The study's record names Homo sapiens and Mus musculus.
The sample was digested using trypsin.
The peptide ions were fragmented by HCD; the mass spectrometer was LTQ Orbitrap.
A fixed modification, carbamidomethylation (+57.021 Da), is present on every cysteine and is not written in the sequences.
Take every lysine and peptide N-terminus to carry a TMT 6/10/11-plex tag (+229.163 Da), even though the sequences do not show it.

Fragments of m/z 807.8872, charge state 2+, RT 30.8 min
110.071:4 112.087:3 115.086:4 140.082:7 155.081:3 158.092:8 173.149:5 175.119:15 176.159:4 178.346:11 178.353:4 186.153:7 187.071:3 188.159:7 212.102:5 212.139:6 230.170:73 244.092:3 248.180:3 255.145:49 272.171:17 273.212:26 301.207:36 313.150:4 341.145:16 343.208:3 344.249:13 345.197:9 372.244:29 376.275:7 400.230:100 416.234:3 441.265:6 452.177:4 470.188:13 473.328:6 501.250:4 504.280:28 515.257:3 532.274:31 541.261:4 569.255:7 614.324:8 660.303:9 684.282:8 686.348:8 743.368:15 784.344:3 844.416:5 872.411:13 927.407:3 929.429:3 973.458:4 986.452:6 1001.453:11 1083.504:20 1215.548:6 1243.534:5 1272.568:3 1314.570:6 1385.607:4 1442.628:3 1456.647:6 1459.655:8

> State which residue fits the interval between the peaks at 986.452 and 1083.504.
The spacing of 97.052 matches proline (P), whose residue mass is 97.053.

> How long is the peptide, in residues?
14 residues.

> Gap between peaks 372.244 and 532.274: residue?
Peak-to-peak difference 160.030; matches cysteine (C) with carbamidomethylation, residue mass 160.031.

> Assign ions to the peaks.
175.119 (y1 +R), 272.171 (y2 +P), 343.208 (y3 +A), 400.230 (y4 +G), 515.257 (y5 +D), 614.324 (y6 +V), 929.429 (y9 +GEE), 986.452 (y10 +G), 1083.504 (y11 +P), 1243.534 (y12 +C), 1314.570 (y13 +A), 301.207 (b1 +A), 372.244 (b2 +A), 532.274 (b3 +C), 686.348 (b5 +PG), 743.368 (b6 +G), 872.411 (b7 +E), 1001.453 (b8 +E), 1215.548 (b10 +VD), 1272.568 (b11 +G), 158.092 (y1-NH3), 255.145 (y2-NH3), 273.212 (a1), 344.249 (a2), 504.280 (a3), 844.416 (a7), 973.458 (a8), 155.081 (internal PG), 187.071 (internal GE), 212.102 (internal PGG), 244.092 (internal GGE), 341.145 (internal PGGE), 470.188 (internal PGGEE), 569.255 (internal PGGEEV), 112.087 (imm R-NH3), 230.170 (tag ion)

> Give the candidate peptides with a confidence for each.
1. AACPGGEEVDGAPR [firm, 99%]

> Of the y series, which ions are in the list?
y1, y2, y3, y4, y5, y6, y9, y10, y11, y12 and y13.

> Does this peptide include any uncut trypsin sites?
Zero.